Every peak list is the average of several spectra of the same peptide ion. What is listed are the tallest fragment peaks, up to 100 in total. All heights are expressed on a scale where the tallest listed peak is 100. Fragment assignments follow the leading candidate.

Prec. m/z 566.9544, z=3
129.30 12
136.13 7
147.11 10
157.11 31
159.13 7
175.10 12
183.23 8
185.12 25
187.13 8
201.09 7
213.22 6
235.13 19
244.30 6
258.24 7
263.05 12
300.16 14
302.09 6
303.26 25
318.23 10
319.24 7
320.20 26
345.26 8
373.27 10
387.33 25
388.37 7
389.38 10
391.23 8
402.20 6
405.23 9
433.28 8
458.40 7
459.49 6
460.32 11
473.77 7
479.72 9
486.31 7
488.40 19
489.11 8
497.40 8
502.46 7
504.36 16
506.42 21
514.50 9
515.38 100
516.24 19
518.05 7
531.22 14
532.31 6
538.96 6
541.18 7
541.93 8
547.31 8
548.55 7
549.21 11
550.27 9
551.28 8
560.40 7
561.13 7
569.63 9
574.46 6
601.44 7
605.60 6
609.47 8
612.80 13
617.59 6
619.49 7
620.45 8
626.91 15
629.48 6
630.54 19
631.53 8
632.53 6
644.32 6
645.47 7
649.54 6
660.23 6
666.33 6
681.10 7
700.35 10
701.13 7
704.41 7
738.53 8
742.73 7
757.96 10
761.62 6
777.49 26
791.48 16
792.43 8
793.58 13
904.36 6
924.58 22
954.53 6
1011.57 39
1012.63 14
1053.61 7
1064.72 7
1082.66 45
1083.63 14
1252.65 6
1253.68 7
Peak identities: [(147.11, "y1+ +K"), (303.26, "y2+ +R"), (515.38, "y4+ +PD"), (258.24, "y4++"), (630.54, "y5+ +D"), (777.49, "y6+ +F"), (389.38, "y6++"), (924.58, "y7+ +F"), (1011.57, "y8+ +S"), (506.42, "y8++"), (1082.66, "y9+ +A"), (541.93, "y9++"), (1252.65, "y11+ +GL"), (626.91, "y11++"), (700.35, "y12++ +F"), (757.96, "y13++ +D"), (793.58, "y14++ +A"), (185.12, "b2+ +IA"), (300.16, "b3+ +D"), (504.36, "b5+ +FG"), (486.31, "b5-H2O+"), (157.11, "a2+"), (497.40, "y4-H2O+ or y8-H2O++"), (516.24, "y4+ isotope"), (631.53, "y5+ isotope"), (1012.63, "y8+ isotope"), (1083.63, "y9+ isotope")]
Best match: IADFGLASFFDPDRK [very strong]
Calculated mass: 1697.8413 Da
Bonds covered: 13 of 14
Stretches of unproven order: P12-D13

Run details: The sample was prepared from Zea mays. Precursor fragmentation: HCD. Low-resolution MS/MS; allow 0.5 m/z on fragment masses.